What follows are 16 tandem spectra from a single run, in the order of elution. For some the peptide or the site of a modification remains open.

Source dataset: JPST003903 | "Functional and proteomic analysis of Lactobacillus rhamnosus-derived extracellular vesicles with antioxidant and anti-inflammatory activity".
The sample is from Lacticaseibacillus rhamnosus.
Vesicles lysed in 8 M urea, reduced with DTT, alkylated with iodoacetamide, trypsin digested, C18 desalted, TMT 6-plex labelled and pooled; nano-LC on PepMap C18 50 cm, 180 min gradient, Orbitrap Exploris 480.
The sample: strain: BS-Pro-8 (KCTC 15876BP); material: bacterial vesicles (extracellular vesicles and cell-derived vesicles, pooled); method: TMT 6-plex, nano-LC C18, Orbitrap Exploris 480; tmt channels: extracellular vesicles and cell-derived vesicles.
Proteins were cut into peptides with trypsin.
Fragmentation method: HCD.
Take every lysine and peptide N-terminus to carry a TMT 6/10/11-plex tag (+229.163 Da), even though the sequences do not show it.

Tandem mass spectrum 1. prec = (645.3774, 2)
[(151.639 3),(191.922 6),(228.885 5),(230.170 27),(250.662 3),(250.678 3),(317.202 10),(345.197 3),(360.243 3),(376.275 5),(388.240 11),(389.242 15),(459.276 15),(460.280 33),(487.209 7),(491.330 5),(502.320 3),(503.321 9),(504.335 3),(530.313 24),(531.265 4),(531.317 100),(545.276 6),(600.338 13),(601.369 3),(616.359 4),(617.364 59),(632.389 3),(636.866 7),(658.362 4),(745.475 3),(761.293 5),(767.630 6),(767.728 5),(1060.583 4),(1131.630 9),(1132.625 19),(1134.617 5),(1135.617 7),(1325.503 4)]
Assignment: DAEIQQK (0.90)
Annotated peaks: y1+ +K (376.275), y2+ +Q (504.335), y3+ +Q (632.389), y4+ +I (745.475), b1+ +D (345.197), b3+ +AE (545.276), b4+ +I (658.362), a1+ (317.202), a2+ (388.240), precursor-NH3++ (636.866), cleaved tag (230.170)

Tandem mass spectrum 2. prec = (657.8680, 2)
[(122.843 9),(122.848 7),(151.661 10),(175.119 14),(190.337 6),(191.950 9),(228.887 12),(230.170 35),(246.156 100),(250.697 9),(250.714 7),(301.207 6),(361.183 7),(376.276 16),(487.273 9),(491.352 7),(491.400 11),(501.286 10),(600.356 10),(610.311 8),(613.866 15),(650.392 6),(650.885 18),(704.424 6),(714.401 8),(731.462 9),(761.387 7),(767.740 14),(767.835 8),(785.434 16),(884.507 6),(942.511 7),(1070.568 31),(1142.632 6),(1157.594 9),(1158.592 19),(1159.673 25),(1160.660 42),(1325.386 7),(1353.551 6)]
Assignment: AEAVNAVANAR (0.99)
Annotated peaks: y1+ +R (175.119), y2+ +A (246.156), b1+ +A (301.207), b3+ +EA (501.286), b4+ +V (600.356), b5+ +N (714.401), b6+ +A (785.434), b7+ +V (884.507), cleaved tag (230.170)

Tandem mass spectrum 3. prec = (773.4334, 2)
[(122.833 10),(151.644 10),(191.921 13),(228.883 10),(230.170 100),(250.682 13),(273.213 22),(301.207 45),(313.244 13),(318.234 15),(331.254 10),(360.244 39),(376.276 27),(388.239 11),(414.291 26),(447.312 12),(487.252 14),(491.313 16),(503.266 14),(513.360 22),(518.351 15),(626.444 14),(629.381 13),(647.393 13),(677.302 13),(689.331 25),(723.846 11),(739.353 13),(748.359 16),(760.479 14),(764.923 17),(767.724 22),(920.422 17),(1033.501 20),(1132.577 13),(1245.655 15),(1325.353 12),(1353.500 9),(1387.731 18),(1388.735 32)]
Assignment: ALVIANSGSNNTR (0.90)
Annotated peaks: y9+ (920.422), y10+ +I (1033.501), y11+ +V (1132.577), y12+ +L (1245.655), b1+ +A (301.207), b2+ +L (414.291), b3+ +V (513.360), b4+ +I (626.444), a1+ (273.213), precursor-NH3++ (764.923), cleaved tag (230.170)

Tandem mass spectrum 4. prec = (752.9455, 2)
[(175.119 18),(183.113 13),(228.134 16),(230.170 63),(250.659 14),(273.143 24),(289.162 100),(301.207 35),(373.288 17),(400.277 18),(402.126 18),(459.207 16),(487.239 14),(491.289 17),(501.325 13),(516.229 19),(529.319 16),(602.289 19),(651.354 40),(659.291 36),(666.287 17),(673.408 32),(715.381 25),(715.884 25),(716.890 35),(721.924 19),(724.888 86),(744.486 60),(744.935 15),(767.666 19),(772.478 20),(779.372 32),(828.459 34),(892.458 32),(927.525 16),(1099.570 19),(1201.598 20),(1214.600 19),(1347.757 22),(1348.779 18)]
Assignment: LADSIQNSAK (0.55); M[+15.9949]SVLRTAALAAR (0.15); other (0.30)
Annotated peaks (top candidate): b3+ +LAD (529.319), a3+ (501.325), cleaved tag (230.170)

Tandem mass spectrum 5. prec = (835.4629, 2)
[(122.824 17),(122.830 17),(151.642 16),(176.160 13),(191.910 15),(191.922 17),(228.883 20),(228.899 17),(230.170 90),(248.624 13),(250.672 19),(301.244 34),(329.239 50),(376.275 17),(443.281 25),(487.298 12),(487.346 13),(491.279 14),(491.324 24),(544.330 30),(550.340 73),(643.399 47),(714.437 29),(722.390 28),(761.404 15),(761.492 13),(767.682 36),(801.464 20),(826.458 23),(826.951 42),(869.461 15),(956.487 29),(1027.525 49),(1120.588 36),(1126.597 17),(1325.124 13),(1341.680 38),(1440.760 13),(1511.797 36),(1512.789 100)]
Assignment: VNTVASFGDSSK (0.99)
Annotated peaks: y1+ +K (376.275), y3+ +SS (550.340), y5+ +GD (722.390), y6+ +F (869.461), y7+ +S (956.487), y8+ +A (1027.525), y9+ +V (1126.597), y11+ +NT (1341.680), b1+ +V (329.239), b2+ +N (443.281), b3+ +T (544.330), b4+ +V (643.399), b5+ +A (714.437), b6+ +S (801.464), b9+ +FGD (1120.588), a1+ (301.244), precursor-H2O++ (826.458), precursor-NH3++ (826.951), cleaved tag (230.170)

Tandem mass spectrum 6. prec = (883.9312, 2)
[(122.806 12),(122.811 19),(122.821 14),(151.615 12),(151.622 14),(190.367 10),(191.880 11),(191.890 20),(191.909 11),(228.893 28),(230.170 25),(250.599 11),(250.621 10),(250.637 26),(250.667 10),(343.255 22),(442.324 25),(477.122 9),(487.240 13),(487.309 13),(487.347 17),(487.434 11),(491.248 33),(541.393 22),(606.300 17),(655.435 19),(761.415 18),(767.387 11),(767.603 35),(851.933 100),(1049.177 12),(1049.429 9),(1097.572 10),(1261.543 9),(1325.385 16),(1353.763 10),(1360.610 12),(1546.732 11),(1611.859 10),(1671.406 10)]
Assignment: LVVNPDDDM[+15.9949]SFNR (0.90)
Annotated peaks: b1+ +L (343.255), b2+ +V (442.324), b3+ +V (541.393), b4+ +N (655.435), b8+ (1097.572), y5-CH4SO+ (606.300), y11-CH4SO+ (1261.543), y12-CH4SO+ (1360.610), precursor-CH4SO++ (851.933), cleaved tag (230.170)

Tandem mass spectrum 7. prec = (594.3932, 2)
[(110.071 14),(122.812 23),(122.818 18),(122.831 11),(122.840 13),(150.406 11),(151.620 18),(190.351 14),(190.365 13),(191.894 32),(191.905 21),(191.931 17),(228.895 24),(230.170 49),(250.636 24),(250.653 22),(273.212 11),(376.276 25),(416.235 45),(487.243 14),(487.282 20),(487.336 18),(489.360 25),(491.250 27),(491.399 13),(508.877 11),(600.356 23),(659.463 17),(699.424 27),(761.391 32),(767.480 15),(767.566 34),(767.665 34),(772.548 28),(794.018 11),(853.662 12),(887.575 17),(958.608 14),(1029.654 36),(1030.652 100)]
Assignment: ADLAVLK (0.99)
Annotated peaks: y1+ +K (376.276), y2+ +L (489.360), y4+ +AV (659.463), y5+ +L (772.548), y6+ +D (887.575), b2+ +AD (416.235), b4+ +LA (600.356), b5+ +V (699.424), a1+ (273.212), cleaved tag (230.170)

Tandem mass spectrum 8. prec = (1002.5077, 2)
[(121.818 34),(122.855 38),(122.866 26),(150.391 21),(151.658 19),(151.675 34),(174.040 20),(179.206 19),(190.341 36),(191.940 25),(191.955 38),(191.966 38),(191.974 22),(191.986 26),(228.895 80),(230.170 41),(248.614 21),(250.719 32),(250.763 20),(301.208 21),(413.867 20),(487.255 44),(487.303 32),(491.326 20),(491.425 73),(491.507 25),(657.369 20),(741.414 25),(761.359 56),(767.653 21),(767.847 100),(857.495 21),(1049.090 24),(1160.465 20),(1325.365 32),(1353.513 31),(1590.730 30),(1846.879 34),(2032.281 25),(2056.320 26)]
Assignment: AIGGEISPETFEHTMR (0.90)
Annotated peaks: y14+ (1590.730), b1+ +A (301.208), b5+ (657.369), b7+ +IS (857.495), cleaved tag (230.170)

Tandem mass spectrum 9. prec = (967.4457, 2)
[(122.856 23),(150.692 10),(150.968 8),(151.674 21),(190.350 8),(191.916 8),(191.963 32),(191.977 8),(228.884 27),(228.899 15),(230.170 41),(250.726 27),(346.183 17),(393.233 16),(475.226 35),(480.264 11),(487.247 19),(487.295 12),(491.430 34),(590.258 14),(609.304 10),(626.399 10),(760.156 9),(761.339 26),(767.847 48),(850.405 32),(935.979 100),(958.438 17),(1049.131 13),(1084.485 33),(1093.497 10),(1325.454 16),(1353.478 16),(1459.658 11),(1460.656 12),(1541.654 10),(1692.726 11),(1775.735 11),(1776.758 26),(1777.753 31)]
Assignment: YSETMGADFLDENGR (0.99)
Annotated peaks: y3+ +NGR (346.183), y4+ +E (475.226), y5+ +D (590.258), y7+ +FL (850.405), y10+ +GAD (1093.497), y14+ (1541.654), b1+ +Y (393.233), b2+ +S (480.264), b3+ +E (609.304), b8+ (1084.485), b11+ +FLD (1459.658), precursor-H2O++ (958.438), cleaved tag (230.170), b11+ isotope (1460.656)

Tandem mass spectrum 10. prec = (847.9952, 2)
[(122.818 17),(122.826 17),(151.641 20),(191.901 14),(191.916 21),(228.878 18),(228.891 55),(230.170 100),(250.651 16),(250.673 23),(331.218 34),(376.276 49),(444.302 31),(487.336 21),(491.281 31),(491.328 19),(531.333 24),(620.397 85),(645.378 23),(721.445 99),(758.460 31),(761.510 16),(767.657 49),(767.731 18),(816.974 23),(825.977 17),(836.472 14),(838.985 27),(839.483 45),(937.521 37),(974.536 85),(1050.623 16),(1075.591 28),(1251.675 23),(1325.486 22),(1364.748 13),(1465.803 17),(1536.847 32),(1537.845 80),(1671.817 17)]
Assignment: TLSNLTDTPFK (0.99)
Annotated peaks: y1+ +K (376.276), y3+ +PF (620.397), y4+ +T (721.445), y5+ +D (836.472), y6+ +T (937.521), y9+ +SNL (1251.675), b1+ +T (331.218), b2+ +L (444.302), b3+ +S (531.333), b4+ +N (645.378), b5+ +L (758.460), b7+ +TD (974.536), b8+ +T (1075.591), precursor-H2O++ (838.985), precursor-NH3++ (839.483), cleaved tag (230.170)

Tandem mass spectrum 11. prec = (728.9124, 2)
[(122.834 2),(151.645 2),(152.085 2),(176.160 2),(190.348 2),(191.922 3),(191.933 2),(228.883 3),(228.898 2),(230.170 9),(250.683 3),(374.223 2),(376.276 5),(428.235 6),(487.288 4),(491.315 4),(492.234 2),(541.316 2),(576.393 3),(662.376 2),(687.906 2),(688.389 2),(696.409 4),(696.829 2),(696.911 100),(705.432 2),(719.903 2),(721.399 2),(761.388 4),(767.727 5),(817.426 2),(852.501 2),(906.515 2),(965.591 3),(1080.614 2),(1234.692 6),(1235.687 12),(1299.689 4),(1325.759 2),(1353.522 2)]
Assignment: M[+15.9949]DLFESLK (0.90)
Annotated peaks: y1+ +K (376.276), y3+ +SL (576.393), y4+ +E (705.432), y5+ +F (852.501), y6+ +L (965.591), y7+ +D (1080.614), b2+ +M[+15.9949]D (492.234), b2-CH4SO+ (428.235), b3-CH4SO+ (541.316), b4-CH4SO+ (688.389), b5-CH4SO+ (817.426), precursor-CH4SO++ (696.911), precursor-H2O++ (719.903), cleaved tag (230.170)

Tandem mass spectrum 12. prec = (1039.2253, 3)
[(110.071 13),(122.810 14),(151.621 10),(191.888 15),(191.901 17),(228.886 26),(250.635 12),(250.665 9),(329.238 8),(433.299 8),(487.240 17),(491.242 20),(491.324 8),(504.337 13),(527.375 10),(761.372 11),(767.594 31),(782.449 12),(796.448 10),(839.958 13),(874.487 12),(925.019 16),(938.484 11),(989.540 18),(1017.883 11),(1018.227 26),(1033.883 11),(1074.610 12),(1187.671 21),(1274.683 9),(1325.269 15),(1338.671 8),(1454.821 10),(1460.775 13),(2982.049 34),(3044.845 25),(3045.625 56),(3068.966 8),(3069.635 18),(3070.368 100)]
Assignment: VVVTGMGTVNPLGHSVAETVATM[+15.9949]DAGK (0.90)
Annotated peaks: y2+ +GK (433.299), y3+ +A (504.337), y7+ (938.484), y11+ (1338.671), b1+ +V (329.238), b3+ +VV (527.375), b10+ (1187.671), b13+ +PLG (1454.821), b14++ +H (796.448), b15++ +S (839.958), b17++ +VA (925.019), b18++ +E (989.540), y7-CH4SO+ (874.487), y9-CH4SO+ (1074.610), y11-CH4SO+ (1274.683), y13-CH4SO+ (1460.775), immonium H (110.071)

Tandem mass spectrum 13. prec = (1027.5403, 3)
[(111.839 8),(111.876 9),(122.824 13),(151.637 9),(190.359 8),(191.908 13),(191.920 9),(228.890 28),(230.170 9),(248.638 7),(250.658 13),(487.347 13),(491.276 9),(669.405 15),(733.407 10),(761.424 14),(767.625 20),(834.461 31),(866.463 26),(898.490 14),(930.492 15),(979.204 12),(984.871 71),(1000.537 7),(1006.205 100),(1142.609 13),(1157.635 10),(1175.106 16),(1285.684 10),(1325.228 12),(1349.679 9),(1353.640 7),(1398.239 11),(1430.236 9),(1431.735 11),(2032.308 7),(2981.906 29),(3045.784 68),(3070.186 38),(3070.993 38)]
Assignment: LTEM[+15.9949]TRPQLTSIDQPLYDIGAVAM[+15.9949]R (0.60); other (0.40)
Annotated peaks: y7+ (733.407), y12+ (1349.679), b13++ (866.463), b14++ +Q (930.492), y7-CH4SO+ (669.405), y11-CH4SO+ (1157.635), y12-CH4SO+ (1285.684), precursor-CH4SO+++ (1006.205), cleaved tag (230.170)

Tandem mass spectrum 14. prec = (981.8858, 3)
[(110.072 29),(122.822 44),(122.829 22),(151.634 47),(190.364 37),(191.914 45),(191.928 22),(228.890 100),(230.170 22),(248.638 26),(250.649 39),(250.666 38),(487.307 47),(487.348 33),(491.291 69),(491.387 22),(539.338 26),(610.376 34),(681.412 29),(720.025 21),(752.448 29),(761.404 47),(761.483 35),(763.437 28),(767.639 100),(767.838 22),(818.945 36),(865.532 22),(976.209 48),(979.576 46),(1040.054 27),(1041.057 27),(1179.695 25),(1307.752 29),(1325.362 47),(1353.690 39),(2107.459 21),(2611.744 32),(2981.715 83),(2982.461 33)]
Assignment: LATTVTNVLDNHQQTVNLAAAYK (0.90)
Annotated peaks: y2+ +YK (539.338), y3+ +A (610.376), y4+ +A (681.412), y5+ +A (752.448), y6+ +L (865.532), y7+ +N (979.576), y9+ +TV (1179.695), y10+ +Q (1307.752), b13++ (818.945), b17++ (1040.054), a3+ (487.348), precursor-NH3+++ (976.209), immonium H (110.072), cleaved tag (230.170)

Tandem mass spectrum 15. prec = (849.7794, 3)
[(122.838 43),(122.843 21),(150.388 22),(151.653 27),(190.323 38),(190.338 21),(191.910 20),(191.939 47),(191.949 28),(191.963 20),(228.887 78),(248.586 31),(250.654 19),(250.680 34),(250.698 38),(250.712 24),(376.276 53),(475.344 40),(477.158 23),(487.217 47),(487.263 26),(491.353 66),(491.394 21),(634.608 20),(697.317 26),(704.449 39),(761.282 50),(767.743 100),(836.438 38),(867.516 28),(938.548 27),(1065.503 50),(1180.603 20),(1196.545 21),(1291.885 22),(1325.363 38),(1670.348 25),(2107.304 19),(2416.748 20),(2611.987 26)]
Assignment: FDSGSIGGDMQSVVAYGTAVK (0.90)
Annotated peaks: y1+ +K (376.276), y2+ +V (475.344), y5+ +GTA (704.449), y6+ +Y (867.516), y7+ +A (938.548), b6+ (836.438), b9+ +GGD (1065.503), b10+ +M (1196.545)

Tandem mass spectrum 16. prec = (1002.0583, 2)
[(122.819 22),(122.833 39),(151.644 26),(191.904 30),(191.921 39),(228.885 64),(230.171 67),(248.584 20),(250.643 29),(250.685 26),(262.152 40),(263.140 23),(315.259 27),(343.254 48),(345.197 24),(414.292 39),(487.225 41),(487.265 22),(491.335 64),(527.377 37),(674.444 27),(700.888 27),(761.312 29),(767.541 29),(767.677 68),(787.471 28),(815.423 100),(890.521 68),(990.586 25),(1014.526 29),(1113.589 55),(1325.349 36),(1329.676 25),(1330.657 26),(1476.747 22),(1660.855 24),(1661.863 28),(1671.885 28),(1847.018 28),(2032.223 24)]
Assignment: IALFTDVPENAVIESR (0.90)
Annotated peaks: y2+ +SR (262.152), y9+ (1014.526), y10+ +V (1113.589), y12+ +TD (1329.676), y13+ +F (1476.747), y15+ +AL (1660.855), b1+ +I (343.254), b2+ +A (414.292), b3+ +L (527.377), b4+ +F (674.444), b6+ +TD (890.521), a1+ (315.259), cleaved tag (230.171), y15+ isotope (1661.863)